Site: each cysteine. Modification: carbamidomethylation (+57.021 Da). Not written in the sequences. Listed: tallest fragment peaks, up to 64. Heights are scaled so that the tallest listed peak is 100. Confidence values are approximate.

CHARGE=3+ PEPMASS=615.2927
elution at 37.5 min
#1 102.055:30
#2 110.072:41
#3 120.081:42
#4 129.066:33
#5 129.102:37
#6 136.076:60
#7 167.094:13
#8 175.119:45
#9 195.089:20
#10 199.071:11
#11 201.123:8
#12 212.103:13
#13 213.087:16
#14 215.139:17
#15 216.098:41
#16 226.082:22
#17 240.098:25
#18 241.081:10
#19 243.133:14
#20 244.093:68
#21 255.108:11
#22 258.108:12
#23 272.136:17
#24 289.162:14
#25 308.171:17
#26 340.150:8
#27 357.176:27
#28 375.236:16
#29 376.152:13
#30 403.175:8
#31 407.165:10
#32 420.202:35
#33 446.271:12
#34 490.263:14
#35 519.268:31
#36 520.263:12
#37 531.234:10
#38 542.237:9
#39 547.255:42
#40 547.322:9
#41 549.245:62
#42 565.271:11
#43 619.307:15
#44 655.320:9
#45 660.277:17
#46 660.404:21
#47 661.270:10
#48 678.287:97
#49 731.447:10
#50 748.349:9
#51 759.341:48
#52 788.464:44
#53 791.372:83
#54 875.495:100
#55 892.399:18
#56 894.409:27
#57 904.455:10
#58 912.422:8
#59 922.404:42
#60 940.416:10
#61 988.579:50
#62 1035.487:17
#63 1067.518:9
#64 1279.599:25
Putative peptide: EQIGHPDYILEEMNR
Estimated confidence: 99%
Elemental formula: C79H122N22O27S
Monoisotopic mass: 1842.8570 Da
Explained intensity: 53%
Source protein: Membrane metallo-endopeptidase-like 1 (MMEL1, Q495T6)
Protein positions: 506-520
Observed mass: 1842.856 Da
Residues whose order the peaks leave open: E1-Q2, I3-H5, P6-D7
What each peak is:
678.287	y5
791.372	y6
549.245	y4
136.076	immonium Y
759.341	b7-18
175.119	y1
922.404	b8-18
110.072	immonium H
420.202	y3
102.055	a1
240.098	b2-18
1279.599	y10
195.089	internal-GH
1035.487	b9-18
308.171	internal-IGH
660.277	y5-18
272.136	y2-17
215.139	internal-LE-28
213.087	internal-PD
243.133	internal-LE
289.162	y2
167.094	internal-GH-28
376.152	internal-PDY
258.108	b2
565.271	b5
407.165	internal-GHPD
940.416	b8
241.081	b2-17
531.234	y4-18
904.455	y7
1067.518	y8
403.175	y3-17
912.422	a8

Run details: The sample was prepared from Homo sapiens. Sample details: material: ejaculated spermatozoa. Digestion was done with trypsin. The method of fragmentation was HCD.